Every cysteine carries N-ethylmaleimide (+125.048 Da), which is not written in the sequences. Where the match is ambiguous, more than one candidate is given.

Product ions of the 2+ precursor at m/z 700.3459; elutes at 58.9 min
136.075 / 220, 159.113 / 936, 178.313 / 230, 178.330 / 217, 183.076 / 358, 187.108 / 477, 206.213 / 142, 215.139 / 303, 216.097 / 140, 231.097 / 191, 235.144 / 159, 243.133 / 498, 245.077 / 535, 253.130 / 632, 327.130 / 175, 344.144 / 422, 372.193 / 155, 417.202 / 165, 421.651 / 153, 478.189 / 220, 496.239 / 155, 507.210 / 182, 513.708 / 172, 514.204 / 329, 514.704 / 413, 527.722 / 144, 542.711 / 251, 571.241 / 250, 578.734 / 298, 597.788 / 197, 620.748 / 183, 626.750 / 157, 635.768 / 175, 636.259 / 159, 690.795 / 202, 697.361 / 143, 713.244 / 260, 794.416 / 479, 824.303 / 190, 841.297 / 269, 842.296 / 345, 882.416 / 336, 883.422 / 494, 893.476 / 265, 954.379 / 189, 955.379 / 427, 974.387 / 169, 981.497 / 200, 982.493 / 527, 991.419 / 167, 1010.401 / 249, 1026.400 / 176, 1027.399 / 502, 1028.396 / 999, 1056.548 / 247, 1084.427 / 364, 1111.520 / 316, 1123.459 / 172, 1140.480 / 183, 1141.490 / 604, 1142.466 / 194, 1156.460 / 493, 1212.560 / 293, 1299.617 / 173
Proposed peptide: DEVYVNGASVLPH
How sure: 80%
Other possibilities: none in contention
Neutral mass: 1398.677 Da
Annotated peaks: [(136.075, "imm(Y)"), (245.077, "b2"), (253.130, "y2"), (344.144, "b3"), (507.210, "b4"), (794.416, "y8"), (893.476, "y9"), (1056.548, "y10")]

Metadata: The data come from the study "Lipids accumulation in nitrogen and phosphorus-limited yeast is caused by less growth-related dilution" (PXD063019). Species listed for the study: Yarrowia lipolytica and Rhodotorula toruloides. Sample details: strain: IFO0880; material: cells; method: label-free data-dependent acquisition, Orbitrap Fusion Lumos. The peptides come from proteins digested with trypsin. Fragmented using HCD.